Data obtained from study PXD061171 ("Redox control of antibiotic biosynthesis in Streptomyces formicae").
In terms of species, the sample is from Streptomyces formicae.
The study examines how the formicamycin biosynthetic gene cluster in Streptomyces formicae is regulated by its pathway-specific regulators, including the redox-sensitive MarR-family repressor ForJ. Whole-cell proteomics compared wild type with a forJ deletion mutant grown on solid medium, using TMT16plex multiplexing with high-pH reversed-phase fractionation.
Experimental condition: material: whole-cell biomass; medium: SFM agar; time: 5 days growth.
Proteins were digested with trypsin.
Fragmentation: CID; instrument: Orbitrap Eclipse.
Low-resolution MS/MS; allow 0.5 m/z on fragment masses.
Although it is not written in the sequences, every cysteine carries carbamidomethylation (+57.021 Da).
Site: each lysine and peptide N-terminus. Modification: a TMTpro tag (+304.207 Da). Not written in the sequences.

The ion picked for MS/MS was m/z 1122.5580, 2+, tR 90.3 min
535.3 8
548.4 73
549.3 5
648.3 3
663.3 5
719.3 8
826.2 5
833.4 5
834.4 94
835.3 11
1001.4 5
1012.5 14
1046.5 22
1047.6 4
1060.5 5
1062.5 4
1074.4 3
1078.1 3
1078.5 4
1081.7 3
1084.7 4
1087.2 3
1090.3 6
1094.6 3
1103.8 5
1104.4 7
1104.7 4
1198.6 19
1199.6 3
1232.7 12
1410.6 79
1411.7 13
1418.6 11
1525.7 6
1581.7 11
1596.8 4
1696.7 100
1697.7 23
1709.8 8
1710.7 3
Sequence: DDLADPDWWYDPK
Probability: 0.99
Formula: C92[13C]14H148N18[15N]4O31; Explained intensity: 89%; Bonds covered: 9 of 12; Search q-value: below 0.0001; Species: Streptomyces formicae; Precursor neutral mass: 2243.101 Da; Residues whose order the peaks leave open: D1-D2, P6-D7, P12-K13
Explained peaks:
535.3,b2
548.4,y2
549.3,y2 isotope
648.3,b3
663.3,y3
719.3,b4
834.4,b5
835.3,b5 isotope
1012.5,y5
1046.5,b7
1047.6,b7 isotope
1198.6,y6
1199.6,y6 isotope
1232.7,b8
1410.6,y8
1411.7,y8 isotope
1418.6,b9
1525.7,y9
1581.7,b10
1596.8,y10
1696.7,b11
1697.7,b11 isotope
1709.8,y11
1710.7,y11 isotope